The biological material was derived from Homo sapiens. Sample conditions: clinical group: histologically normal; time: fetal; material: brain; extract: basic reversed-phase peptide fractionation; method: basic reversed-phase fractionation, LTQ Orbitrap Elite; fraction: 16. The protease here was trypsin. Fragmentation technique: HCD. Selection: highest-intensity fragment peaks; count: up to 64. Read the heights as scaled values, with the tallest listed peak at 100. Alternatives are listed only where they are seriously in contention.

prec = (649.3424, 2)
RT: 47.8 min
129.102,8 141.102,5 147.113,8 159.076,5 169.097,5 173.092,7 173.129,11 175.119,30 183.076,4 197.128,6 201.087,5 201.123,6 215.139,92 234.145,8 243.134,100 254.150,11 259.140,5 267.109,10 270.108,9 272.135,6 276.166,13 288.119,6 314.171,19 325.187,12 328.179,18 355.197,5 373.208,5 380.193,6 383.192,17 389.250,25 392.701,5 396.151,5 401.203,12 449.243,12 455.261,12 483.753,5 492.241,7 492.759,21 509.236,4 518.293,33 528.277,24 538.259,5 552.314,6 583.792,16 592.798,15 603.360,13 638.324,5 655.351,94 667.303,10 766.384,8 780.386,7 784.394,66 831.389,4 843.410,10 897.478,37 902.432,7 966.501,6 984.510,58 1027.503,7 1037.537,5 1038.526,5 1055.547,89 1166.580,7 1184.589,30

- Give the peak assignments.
  AS internal = 159.076, EA-CO internal = 173.092, SL-CO internal = 173.129, y1 = 175.119, EA-H2O internal = 183.076, EA internal = 201.087, SL internal = 201.123, a2 = 215.139, b2 = 243.134, y2-NH3 = 259.140, Q[+0.9840]H internal = 267.109, EAS-H2O internal = 270.108, y2 = 276.166, EAS internal = 288.119, b3 = 314.171, y5(2+) = 328.179, a4 = 373.208, LQ[+0.9840]H internal = 380.193, b4-H2O = 383.192, y3 = 389.250, y6(2+) = 392.701, Q[+0.9840]HE internal = 396.151, b4 = 401.203, y7(2+) = 449.243, y8-H2O(2+) = 483.753, y8(2+) = 492.759, LQ[+0.9840]HE internal = 509.236, y4 = 518.293, y9(2+) = 528.277, y10-H2O(2+) = 583.792, y10(2+) = 592.798, y5-NH3 = 638.324, y5 = 655.351, y6-H2O = 766.384, b7 = 780.386, y6 = 784.394, y7 = 897.478, y8-H2O = 966.501, y8 = 984.510, y9-H2O = 1037.537, y9-NH3 = 1038.526, y9 = 1055.547, y10-H2O = 1166.580, y10 = 1184.589

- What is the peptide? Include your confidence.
  IEASLQ[+0.9840]HEITR 0.99

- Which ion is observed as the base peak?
  At m/z 243.134: b2, corresponding to the first 2 residues (IE), charge 1+.